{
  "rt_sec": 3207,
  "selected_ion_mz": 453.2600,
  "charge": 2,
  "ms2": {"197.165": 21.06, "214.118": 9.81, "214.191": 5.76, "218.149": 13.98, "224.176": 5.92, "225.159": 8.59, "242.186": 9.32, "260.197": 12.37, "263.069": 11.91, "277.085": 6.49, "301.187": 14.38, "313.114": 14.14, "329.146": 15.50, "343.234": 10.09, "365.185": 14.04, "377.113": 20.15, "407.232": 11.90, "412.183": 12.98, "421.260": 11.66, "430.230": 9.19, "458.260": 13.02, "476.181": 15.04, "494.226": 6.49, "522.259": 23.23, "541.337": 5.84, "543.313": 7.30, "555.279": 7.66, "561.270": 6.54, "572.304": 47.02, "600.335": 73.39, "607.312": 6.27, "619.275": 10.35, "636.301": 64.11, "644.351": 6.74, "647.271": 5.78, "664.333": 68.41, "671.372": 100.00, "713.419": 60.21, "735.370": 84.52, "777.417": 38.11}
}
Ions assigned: 218.149: y2 +AK; 365.185: y3 +M[Oxidation]; 494.226: y4 +E; 607.312: y5 +L; 664.333: y6 +G; 777.417: y7 +L; 242.186: b2 +KL; 541.337: b5 +GLE; 301.187: y3-CH4SO; 430.230: y4-CH4SO; 543.313: y5-CH4SO; 600.335: y6-CH4SO; 713.419: y7-CH4SO; 224.176: b2-H2O; 225.159: b2-NH3; 214.191: a2; 421.260: prec-CH4SO^2+
Best hit: KLGLEM[Oxidation]AK (high)
Modifications: oxidation on M6
Molecular formula: C39H72N10O12S
Mass error: +0.3 ppm
Share of listed intensity explained: 40%
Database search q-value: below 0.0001
Another precursor seems to contribute: AVVNDM[Oxidation]IK [z=2] - 260.197: y2; 407.232: y3; 522.259: y4; 636.301: y5; 735.370: y6

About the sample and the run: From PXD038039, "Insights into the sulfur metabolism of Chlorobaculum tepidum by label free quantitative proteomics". Sample from Chlorobaculum tepidum TLS. Recorded for this sample: material: whole cell lysate; time: 40 hours post incubation. Proteolysis: trypsin. MS/MS fragmentation: HCD.